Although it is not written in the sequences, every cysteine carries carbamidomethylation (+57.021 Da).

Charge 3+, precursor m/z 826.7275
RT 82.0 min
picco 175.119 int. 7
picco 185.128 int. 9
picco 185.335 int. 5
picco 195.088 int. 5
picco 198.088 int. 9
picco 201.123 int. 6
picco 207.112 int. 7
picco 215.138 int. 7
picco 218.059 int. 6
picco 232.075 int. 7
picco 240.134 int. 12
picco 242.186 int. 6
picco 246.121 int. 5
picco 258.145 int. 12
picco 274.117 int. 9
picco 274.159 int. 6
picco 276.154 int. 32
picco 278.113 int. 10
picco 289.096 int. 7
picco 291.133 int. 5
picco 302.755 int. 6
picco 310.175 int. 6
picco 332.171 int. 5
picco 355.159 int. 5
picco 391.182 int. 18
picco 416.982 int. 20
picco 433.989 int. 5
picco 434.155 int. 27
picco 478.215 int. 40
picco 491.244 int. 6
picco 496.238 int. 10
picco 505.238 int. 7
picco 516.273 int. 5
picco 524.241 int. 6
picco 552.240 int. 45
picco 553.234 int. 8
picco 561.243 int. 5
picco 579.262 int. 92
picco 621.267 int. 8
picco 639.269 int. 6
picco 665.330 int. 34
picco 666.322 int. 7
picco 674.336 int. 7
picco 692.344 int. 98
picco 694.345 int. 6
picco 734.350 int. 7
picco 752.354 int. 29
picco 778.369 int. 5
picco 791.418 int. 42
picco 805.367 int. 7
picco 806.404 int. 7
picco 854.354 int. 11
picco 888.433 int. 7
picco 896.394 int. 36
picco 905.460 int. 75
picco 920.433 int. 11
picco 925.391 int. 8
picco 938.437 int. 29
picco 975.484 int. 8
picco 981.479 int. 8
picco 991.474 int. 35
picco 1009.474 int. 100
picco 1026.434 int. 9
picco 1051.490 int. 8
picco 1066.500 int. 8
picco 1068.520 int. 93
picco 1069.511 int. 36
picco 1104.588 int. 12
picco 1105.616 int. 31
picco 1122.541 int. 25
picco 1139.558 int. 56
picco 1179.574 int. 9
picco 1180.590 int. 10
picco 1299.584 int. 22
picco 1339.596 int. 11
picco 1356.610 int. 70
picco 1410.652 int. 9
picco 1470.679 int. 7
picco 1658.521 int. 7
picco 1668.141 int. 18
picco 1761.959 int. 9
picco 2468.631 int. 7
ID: IDGHEISWALGCAYNVLTSDEK
Posterior probability: 99%
Elemental formula: C108H164N28O37S | Monoisotopic mass: 2477.1533 Da | Precursor error: +3.0 ppm | Cleavages seen: 16 of 21 | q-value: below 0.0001 | Order not shown by the fragments: I1-E5, E21-K22
What each peak is:
| m/z | ion |
|---|---|
| 185.128 | int AL |
| 195.088 | int GH |
| 201.123 | a2 |
| 215.138 | int LT |
| 218.059 | int GC |
| 232.075 | int CA |
| 246.121 | int SW-CO |
| 258.145 | a3 |
| 274.117 | int SW |
| 276.154 | y2 |
| 278.113 | int YN |
| 289.096 | int GCA |
| 391.182 | y3 |
| 478.215 | y4 |
| 496.238 | b9-H2O^2 |
| 505.238 | b9^2 |
| 552.240 | b5 |
| 561.243 | y5-H2O |
| 579.262 | y5 |
| 665.330 | b6 |
| 674.336 | y6-H2O |
| 692.344 | y6 |
| 734.350 | b7-H2O |
| 752.354 | b7 |
| 791.418 | y7 |
| 888.433 | y8-NH3 |
| 905.460 | y8 |
| 920.433 | b8-H2O |
| 938.437 | b8 |
| 981.479 | a9 |
| 991.474 | b9-H2O |
| 1009.474 | b9 |
| 1051.490 | y9-NH3 |
| 1068.520 | y9 |
| 1122.541 | b10 |
| 1139.558 | y10 |
| 1179.574 | b11 |
| 1299.584 | y11 |
| 1339.596 | b12 |
| 1356.610 | y12 |
| 1410.652 | b13 |

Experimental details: Organism of origin: Drosophila melanogaster. The study examines how the CELF family RNA-binding protein Bruno 1 (Bru1) controls myofibril assembly, growth and maturation and a developmental splicing transition in Drosophila indirect flight muscle. Whole-proteome label-free mass spectrometry compared control (w1118) and bru1 mutant (bru1M2) flight muscle at 72 h after puparium formation and in 1-day adults, with 4 biological replicates per genotype, alongside mRNA-Seq. Conditions of this sample: material: flight muscle. enzyme=trypsin. Peptides were fragmented with HCD and the spectra were recorded on Q Exactive HF.